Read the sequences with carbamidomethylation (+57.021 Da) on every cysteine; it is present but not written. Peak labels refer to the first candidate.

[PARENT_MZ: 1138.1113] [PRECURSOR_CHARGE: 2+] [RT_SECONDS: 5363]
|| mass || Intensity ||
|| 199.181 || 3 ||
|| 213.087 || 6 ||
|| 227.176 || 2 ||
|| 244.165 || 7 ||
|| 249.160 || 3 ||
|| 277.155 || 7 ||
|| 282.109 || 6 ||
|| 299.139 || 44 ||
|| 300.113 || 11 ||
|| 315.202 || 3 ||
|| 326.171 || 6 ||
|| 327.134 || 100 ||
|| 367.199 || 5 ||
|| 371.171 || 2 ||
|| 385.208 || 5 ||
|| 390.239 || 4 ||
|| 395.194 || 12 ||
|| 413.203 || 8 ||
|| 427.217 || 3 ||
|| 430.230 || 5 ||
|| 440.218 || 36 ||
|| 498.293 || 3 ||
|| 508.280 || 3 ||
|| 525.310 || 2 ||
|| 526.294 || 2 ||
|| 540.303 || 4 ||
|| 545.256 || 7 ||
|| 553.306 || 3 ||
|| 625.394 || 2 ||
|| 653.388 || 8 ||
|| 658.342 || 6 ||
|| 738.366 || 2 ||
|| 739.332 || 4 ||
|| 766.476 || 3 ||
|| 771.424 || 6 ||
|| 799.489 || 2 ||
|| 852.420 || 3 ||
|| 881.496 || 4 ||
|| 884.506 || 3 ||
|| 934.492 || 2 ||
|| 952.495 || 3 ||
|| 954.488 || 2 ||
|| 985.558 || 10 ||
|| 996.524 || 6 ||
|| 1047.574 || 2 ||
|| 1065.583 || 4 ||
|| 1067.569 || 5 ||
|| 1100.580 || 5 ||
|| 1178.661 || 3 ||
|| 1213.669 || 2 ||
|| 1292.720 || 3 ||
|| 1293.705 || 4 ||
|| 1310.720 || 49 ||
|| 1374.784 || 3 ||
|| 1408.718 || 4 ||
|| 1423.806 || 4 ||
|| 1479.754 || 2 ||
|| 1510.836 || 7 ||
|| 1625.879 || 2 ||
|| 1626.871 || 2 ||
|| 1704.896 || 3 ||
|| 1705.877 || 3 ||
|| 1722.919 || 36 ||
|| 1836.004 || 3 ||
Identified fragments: 199.181 IL-CO internal | 213.087 PD internal | 227.176 IL internal | 244.165 y2 | 249.160 YI-CO internal | 277.155 YI internal | 299.139 a2 | 315.202 y3 | 326.171 LPD internal | 327.134 b2 | 390.239 YIL internal | 413.203 y4-NH3 | 427.217 PLDT internal | 430.230 y4 | 440.218 b3 | 525.310 a4 | 540.303 PLDTL internal | 545.256 y5 | 553.306 b4 | 653.388 PLDTLL internal | 658.342 y6 | 771.424 y7 | 852.420 b7 | 884.506 y8 | 985.558 y9 | 1047.574 y19-H2O++ | 1100.580 y10 | 1213.669 y11 | 1292.720 y12-H2O | 1293.705 y12-NH3 | 1310.720 y12 | 1423.806 y13 | 1510.836 y14 | 1704.896 y16-H2O | 1705.877 y16-NH3 | 1722.919 y16 | 1836.004 y17
Sequence: YYILPDSLPLDTLLIDDAPK, 99%
Elemental formula: C107H167N21O33
Calculated monoisotopic mass: 2274.2035 Da
Error: +2.0 ppm
Bond coverage: 16 of 19
Organism: Dreissena polymorpha

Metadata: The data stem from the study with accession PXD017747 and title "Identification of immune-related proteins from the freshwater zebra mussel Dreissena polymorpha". The sample was taken from Dreissena polymorpha. Cleavage enzyme: trypsin. The mass spectrometer used for acquisition was Q Exactive HF.